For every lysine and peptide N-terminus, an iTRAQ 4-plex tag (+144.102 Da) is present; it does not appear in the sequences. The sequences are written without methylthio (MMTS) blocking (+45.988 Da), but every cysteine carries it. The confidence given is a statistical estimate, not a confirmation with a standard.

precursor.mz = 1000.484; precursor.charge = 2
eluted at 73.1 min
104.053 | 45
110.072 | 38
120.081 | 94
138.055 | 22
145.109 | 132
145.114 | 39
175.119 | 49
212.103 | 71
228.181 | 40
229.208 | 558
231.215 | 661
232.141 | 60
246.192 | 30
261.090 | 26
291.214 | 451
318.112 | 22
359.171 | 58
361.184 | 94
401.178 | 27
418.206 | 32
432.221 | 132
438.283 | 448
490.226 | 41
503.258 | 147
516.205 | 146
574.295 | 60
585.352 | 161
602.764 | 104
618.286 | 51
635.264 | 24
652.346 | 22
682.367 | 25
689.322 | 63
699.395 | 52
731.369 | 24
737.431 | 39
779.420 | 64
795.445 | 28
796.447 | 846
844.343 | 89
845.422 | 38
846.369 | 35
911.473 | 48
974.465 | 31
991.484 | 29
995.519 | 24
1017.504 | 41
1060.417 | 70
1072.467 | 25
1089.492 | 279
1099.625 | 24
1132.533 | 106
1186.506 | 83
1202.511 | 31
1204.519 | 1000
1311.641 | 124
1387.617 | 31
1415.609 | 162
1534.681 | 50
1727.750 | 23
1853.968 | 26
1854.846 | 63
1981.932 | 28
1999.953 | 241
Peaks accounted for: 291.214 y1+; 438.283 y2+; 585.352 y3+; 699.395 y4+; 796.447 y5+; 911.473 y6+; 1311.641 y9+; 232.141 b1+; 361.184 b2+; 432.221 b3+; 503.258 b4+; 574.295 b5+; 689.322 b6+; 845.422 b7+; 974.465 b8+; 1089.492 b9+; 1204.519 b10+; 602.764 b10++; 1415.609 b12+; 682.367 y4-NH3+; 779.420 y5-NH3+; 1072.467 b9-NH3+; 1186.506 b10-H2O+; 846.369 b14-H2O++; 1387.617 a12+; 991.484 precursor-H2O++; 1999.953 precursor+; 212.103 int. PN; 359.171 int. PNF; 401.178 int. DRE; 516.205 int. DRED; 120.081 F immonium; 145.109 whole tag
Match: SEAAADREDDPNFFK (firm)
Modifications: only the fixed ones | Formula: C81[13C]6H130N22[15N]2O30 | Backbone bonds with an ion: 14 of 14 | From protein: Glutamate dehydrogenase 1, mitochondrial (Glud1, P26443) | Protein positions: 54-68 | Organism: Mus musculus | Precursor neutral mass: 1998.953 Da | Residues the ladder does not order: none

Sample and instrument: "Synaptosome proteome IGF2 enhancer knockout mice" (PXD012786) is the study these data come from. Species of origin: Mus musculus. Sample details: strain: 129S1 background; material: striatal synaptosomes; itraq channels: wild type and Igf2 enhancer knockout striatum pools. enzyme=trypsin. These spectra were measured on Q Exactive.